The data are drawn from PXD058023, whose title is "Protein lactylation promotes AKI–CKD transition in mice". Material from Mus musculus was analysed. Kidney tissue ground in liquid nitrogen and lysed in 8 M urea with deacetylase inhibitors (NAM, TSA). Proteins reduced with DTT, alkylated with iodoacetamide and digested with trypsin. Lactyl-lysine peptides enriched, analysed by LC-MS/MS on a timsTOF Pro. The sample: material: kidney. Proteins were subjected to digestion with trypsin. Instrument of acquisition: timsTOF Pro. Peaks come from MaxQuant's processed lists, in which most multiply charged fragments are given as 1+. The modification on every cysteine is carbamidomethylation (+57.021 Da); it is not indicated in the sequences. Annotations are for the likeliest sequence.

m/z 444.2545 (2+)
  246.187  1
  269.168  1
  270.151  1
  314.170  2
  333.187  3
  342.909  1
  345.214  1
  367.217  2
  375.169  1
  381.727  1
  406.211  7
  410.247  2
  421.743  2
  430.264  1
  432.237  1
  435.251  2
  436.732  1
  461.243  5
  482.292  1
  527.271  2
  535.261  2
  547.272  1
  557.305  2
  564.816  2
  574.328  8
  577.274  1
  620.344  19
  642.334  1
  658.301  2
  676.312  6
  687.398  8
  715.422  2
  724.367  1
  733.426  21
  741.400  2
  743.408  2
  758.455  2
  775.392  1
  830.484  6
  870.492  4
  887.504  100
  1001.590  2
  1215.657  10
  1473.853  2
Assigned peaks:
| m/z | ion |
|---|---|
| 406.211 | y3 |
| 620.344 | y4 |
| 733.426 | y5 |
| 367.217 | y5²⁺ |
| 830.484 | y6 |
| 482.292 | b4 |
| 642.334 | b5 |
| 741.400 | b6 |
| 724.367 | b6-NH3 |
| 435.251 | p-H2O²⁺ |
| 887.504 | p |
Candidates:
  GPLK[hydroxyisobutyryl]CVK 90%
Modifications: hydroxyisobutyrylation on K4
Formula: C39H70N10O11S
Error: -0.2 ppm
Explained intensity: 66%
Bonds covered: 6 of 6
Observed mass: 886.494 Da